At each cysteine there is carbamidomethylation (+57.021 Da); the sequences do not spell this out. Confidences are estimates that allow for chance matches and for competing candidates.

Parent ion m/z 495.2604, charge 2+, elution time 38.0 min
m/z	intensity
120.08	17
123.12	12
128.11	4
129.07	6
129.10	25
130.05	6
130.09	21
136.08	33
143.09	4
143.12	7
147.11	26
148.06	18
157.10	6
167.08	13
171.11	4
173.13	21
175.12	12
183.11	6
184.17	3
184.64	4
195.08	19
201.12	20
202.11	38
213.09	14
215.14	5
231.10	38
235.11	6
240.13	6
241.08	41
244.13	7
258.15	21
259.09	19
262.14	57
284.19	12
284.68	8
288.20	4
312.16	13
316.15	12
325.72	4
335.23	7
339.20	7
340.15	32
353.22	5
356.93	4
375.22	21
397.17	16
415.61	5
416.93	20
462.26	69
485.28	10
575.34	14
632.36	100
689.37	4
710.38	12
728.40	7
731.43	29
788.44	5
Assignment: EEVGLSLDK (prob. 99%)
Mods: none
Molecular formula: C42H72N10O17
Calculated monoisotopic mass: 988.5077 Da
Mass error: -1.5 ppm
Cleavages seen: 7 of 8
Peak annotations:
120.08	17	?
123.12	12	?
128.11	4	?
129.07	6	?
129.10	25	y1-H2O
130.05	6	?
130.09	21	y1-NH3
136.08	33	?
143.09	4	?
143.12	7	int GL-CO
147.11	26	y1
148.06	18	?
157.10	6	int VG
167.08	13	?
171.11	4	int GL
173.13	21	int LS-CO
175.12	12	?
183.11	6	int LS-H2O
184.17	3	?
184.64	4	?
195.08	19	?
201.12	20	int LS
202.11	38	?
213.09	14	?
215.14	5	?
231.10	38	a2
235.11	6	?
240.13	6	int GLS-H2O
241.08	41	b2-H2O
244.13	7	y2-H2O
258.15	21	int GLS
259.09	19	b2
262.14	57	y2
284.19	12	?
284.68	8	?
288.20	4	?
312.16	13	?
316.15	12	int SLD
325.72	4	?
335.23	7	?
339.20	7	?
340.15	32	b3-H2O
353.22	5	?
356.93	4	?
375.22	21	y3
397.17	16	b4-H2O
415.61	5	?
416.93	20	?
462.26	69	y4
485.28	10	?
575.34	14	y5
632.36	100	y6
689.37	4	?
710.38	12	?
728.40	7	?
731.43	29	y7
788.44	5	?

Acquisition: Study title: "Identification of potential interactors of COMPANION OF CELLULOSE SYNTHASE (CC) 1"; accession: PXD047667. Origin (species): Arabidopsis thaliana. The sample: material: seedlings; time: 10 days growth; medium: liquid half-strength Murashige and Skoog with 1% sucrose; extract: microsomal fraction, anti-GFP immunoprecipitation. Protease: trypsin. How were the spectra acquired? On Q Exactive HF, using HCD.